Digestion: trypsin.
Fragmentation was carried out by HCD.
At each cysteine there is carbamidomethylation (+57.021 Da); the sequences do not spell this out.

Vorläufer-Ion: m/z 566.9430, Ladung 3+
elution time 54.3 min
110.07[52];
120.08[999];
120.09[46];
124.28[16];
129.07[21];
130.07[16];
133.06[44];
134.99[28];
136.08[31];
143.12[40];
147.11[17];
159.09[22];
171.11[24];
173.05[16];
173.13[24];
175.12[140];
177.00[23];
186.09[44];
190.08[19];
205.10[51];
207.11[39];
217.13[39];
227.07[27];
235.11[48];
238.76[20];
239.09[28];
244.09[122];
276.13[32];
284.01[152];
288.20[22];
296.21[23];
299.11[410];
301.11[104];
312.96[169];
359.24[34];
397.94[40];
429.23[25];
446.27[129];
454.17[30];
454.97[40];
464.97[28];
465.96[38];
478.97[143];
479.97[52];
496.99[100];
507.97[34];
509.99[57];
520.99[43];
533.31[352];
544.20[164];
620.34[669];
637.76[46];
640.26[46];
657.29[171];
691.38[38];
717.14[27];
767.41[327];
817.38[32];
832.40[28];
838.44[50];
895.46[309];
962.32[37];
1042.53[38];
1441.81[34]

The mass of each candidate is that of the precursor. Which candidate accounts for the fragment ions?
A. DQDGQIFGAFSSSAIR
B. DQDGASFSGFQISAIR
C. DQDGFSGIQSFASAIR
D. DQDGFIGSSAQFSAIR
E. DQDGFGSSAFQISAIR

A fits best.

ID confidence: near certain, 99%
Ion assignments: y1 175.12, y2 288.20, y3 359.24, y4 446.27, y5 533.31, y6 620.34, y7 767.41, y8 838.44, y9 895.46, y10 1042.53, b2 244.09, b5 544.20, b6 657.29, b2-NH3 227.07, b6-NH3 640.26, int GA 129.07, int DG 173.05, int GQ 186.09, int FG 205.10, int FS-CO 207.11, int FS 235.11, int FGA 276.13, int QDG 301.11, imm(F) 120.08